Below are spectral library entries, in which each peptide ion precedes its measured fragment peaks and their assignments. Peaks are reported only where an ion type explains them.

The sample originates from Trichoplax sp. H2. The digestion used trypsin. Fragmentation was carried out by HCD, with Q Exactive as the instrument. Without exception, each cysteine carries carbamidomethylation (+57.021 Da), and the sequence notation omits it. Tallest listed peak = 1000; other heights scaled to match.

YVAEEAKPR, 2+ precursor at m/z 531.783
84.045 / 55 (Imm-E-H2O)
84.081 / 619 (Imm-K-NH3)
102.055 / 113 (Imm-E)
136.076 / 876 (Imm-Y)
143.117 / 29 (int(VA-CO))
171.112 / 41 (int(VA))
173.092 / 34 (int(AE-CO))
175.119 / 113 (y1)
201.087 / 46 (int(AE))
235.144 / 1000 (a2)
263.138 / 341 (b2)
272.171 / 168 (y2)
334.176 / 48 (b3)
356.193 / 51 (y6-H2O²⁺)
365.198 / 44 (y6²⁺)
400.716 / 341 (y7²⁺)
450.246 / 104 (y8²⁺)
471.302 / 68 (y4)
600.341 / 174 (y5)
729.394 / 194 (y6)
800.423 / 667 (y7)
Conf.: confident, 99%

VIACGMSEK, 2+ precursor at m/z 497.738
72.081 / 548 (Imm-V)
84.045 / 71 (Imm-E-H2O)
84.081 / 211 (Imm-K-NH3)
86.097 / 875 (Imm-L/I)
102.055 / 21 (Imm-E)
129.102 / 278 (y1-H2O)
130.086 / 46 (y1-NH3)
147.112 / 119 (y1)
157.133 / 29 (int(IA-CO))
185.129 / 23 (int(IA))
185.165 / 1000 (a2)
213.159 / 277 (b2)
232.076 / 19 (int(AC))
258.145 / 18 (y2-H2O)
289.097 / 28 (int(ACG))
363.188 / 88 (y3)
494.226 / 18 (y4)
551.252 / 146 (y5)
711.280 / 95 (y6)
782.317 / 454 (y7)
Conf.: confident, 99%

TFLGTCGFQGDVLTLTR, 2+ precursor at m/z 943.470
175.119 / 632 (y1)
221.129 / 1000 (a2)
249.123 / 904 (b2)
276.166 / 254 (y2)
344.196 / 99 (b3-H2O)
362.207 / 79 (b3)
389.249 / 253 (y3)
490.299 / 408 (y4)
502.265 / 91 (b5-H2O)
603.379 / 260 (y5)
702.453 / 262 (y6)
810.406 / 76 (y15-H2O²⁺)
819.417 / 82 (y15²⁺)
874.501 / 783 (y8)
1002.553 / 299 (y9)
1149.622 / 129 (y10)
1206.647 / 848 (y11)
1366.679 / 429 (y12)
1524.738 / 478 (y14)
1637.821 / 76 (y15)
Conf.: probable, 90%